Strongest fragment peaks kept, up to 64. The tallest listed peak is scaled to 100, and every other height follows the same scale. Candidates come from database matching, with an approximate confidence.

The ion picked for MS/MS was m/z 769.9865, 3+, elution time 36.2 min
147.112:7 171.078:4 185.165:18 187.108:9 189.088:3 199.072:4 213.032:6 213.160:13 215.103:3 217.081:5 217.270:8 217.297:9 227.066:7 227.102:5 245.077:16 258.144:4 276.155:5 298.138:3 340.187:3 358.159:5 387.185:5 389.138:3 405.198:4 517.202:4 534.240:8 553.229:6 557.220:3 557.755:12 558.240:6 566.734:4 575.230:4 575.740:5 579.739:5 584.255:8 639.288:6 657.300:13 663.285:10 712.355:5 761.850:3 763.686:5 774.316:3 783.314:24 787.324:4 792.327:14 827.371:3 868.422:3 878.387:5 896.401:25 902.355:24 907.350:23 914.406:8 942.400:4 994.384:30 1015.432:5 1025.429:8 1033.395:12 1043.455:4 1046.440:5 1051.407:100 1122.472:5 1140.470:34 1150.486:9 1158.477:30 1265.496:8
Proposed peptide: ESDDKPEIEDVGSDEEEEEK
Match confidence: 0.99
Alternative assignments: none
Modifications: none
Elemental formula: C92H142N22O47
Calculated monoisotopic mass: 2306.9398 Da
Precursor error: -0.9 ppm
Matched intensity: 73%
Bonds covered: 14 of 19
Protein match: Heat shock protein HSP 90-alpha (HSP90AA1, Q76LV2)
Location: 251-270
Protein's organism: Bos taurus
Order not shown by the fragments: E1-S2, D3-K5, P6-I8
What each peak is:
147.11 y1
276.16 y2
405.20 y3
534.24 y4
663.29 y5
792.33 y6
907.35 y7
994.38 y8
1051.41 y9
1150.49 y10
575.74 y10^2
1265.50 y11
1046.44 y18^2
217.08 b2
575.23 b5
914.41 b8
1043.46 b9
1158.48 b10
579.74 b10^2
258.14 y2-H2O
387.19 y3-H2O
774.32 y6-H2O
1033.40 y9-H2O
517.20 y9-H2O^2
566.73 y10-H2O^2
199.07 b2-H2O
557.22 b5-H2O
783.31 b7-H2O
896.40 b8-H2O
1025.43 b9-H2O
1140.47 b10-H2O
189.09 a2
187.11 internal-DV-CO
215.10 internal-DV
227.07 internal-ED-H2O
227.10 internal-PE
245.08 internal-ED
340.19 internal-PEI
358.16 internal-IED
584.26 internal-PEIED

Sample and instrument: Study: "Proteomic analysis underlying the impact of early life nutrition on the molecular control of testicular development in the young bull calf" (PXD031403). Sample species: Bos taurus. Experimental condition: material: testes parenchyma. The protein sample was treated with trypsin for digestion. Fragmentation was carried out by HCD, with Q Exactive as the instrument.